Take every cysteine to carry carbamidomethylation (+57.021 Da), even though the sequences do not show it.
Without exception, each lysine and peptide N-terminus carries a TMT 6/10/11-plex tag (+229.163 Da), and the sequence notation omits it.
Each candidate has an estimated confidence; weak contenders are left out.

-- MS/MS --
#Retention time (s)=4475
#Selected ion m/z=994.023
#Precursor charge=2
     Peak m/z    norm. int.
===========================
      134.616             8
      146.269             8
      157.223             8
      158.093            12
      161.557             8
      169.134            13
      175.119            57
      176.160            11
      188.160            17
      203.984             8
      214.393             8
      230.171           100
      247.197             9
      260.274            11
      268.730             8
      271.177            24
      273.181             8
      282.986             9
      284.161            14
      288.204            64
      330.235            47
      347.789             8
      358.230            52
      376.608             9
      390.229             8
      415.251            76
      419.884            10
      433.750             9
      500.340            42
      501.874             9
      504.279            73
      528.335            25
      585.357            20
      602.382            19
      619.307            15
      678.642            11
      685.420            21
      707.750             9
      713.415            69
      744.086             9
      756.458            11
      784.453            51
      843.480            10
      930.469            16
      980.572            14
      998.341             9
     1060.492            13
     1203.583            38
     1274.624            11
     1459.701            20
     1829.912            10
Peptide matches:
  QGIGQAPVSATEDSEIR, secure
Modifications: only the fixed ones | Chemical formula: C80[13C]4H140N23[15N]O31 | Calculated monoisotopic mass: 1986.0221 Da | Bonds covered: 11 of 16 | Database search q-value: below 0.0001 | Source protein: AarF domain-containing protein kinase 1 (Adck1, Q9D0L4) | Residues: 391-407 | Observed mass: 1986.031 Da
Assigned peaks: y1 at 175.119 | y2 at 288.204 | y4 at 504.279 | y5 at 619.307 | y11 at 1203.583 | y12 at 1274.624 | y14 at 1459.701 | b1 at 358.230 | b2 at 415.251 | b3 at 528.335 | b4 at 585.357 | b5 at 713.415 | b6 at 784.453 | b8 at 980.572 | y1-NH3 at 158.093 | y2-NH3 at 271.177 | a1 at 330.235 | a3 at 500.340 | a5 at 685.420 | a6 at 756.458 | int(PVS) at 284.161 | tag ion at 230.171

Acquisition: Organism of origin: Mus musculus. The sample: material: spinal cord, Triton X-100 insoluble fraction; extract: 0.5% Triton X-100 insoluble fraction. The protease here was trypsin. The mass spectrometer used for acquisition was Orbitrap Fusion Lumos.